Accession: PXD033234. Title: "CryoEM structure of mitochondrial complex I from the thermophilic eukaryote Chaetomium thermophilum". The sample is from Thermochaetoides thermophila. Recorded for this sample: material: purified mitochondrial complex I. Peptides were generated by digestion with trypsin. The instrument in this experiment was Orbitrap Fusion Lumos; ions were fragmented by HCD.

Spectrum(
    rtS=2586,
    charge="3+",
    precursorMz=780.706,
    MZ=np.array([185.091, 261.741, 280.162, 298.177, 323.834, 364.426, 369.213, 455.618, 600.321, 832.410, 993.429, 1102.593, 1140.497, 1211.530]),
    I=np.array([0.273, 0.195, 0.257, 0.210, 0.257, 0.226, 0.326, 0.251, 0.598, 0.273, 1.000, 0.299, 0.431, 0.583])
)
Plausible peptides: {"QSLTSDSIPSLAFGTQDQGMEK": "60%"}
Precursor neutral mass: 2339.096 Da
Fragment matches:
ion	m/z
y9	993.429
y10	1140.497
y11	1211.530
b8	832.410
int PS	185.091
int SIP	298.177
int PSLA	369.213